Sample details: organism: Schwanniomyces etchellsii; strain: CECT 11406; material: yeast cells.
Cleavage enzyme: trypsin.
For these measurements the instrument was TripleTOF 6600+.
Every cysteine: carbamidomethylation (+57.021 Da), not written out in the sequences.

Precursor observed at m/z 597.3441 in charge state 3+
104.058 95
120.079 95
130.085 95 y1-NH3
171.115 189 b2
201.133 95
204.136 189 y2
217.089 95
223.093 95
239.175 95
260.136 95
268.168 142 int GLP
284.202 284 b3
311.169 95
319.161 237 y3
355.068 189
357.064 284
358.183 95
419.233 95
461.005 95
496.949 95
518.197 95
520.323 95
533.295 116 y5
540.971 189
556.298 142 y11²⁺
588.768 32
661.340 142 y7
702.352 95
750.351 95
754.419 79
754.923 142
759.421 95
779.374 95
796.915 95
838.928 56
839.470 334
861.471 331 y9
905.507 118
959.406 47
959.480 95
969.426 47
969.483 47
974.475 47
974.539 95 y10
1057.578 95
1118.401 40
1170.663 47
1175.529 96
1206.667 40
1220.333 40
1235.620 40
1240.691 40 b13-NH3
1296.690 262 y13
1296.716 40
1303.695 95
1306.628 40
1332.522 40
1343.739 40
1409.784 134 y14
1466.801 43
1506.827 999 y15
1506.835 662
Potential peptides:
- LGLPIGQHISIGATIDGK 99%
Modifications: none; Chemical formula: C80H136N22O24; Explained intensity: 41%; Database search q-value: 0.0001; Precursor neutral mass: 1789.010 Da; Order taken from the database: L1-G2, G6-Q7, S10-I11, G12-A13, T14-I15, G17-K18